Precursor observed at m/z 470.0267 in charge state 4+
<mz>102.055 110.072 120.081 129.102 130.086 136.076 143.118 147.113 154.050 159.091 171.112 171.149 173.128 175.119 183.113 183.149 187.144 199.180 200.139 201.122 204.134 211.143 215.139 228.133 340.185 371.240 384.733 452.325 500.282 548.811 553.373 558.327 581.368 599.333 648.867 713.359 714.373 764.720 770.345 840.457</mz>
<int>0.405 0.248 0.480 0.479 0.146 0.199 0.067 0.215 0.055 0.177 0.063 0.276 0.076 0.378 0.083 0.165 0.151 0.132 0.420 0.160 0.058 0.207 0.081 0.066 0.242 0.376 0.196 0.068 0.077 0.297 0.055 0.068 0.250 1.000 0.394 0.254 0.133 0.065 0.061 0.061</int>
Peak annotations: 175.12 [y1]; 371.24 [y3]; 500.28 [y4]; 548.81 [y9^2]; 599.33 [y10^2]; 648.87 [y11^2]; 452.33 [b4]; 581.37 [b5]; 553.37 [a5]; 340.19 [int(PLE)]; 102.06 [immonium E]
ID: KLPLEVTTRPIEEPVR
Confidence: 90%
PTMs: none
Formula: C84H145N23O25
Theoretical neutral mass: 1876.0782 Da
Bonds covered: 7 of 15
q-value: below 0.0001
Taxon: Mus musculus
Observed mass: 1876.078 Da
Order not shown by the fragments: K1-L4, T8-E12, P14-V15

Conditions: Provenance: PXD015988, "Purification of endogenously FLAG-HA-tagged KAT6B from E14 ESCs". Organism: Mus musculus. Conditions of this sample: strain: E14 embryonic stem cells; material: nuclear extract; genotype: endogenous N-terminal FLAG-HA-tagged Kat6b; treatment: FLAG affinity purification, bait KAT6B; extract: anti-FLAG pull-down eluate, in-gel trypsin digest. Digestion enzyme: trypsin. Fragment spectra were generated by HCD and measured on Orbitrap Fusion Lumos.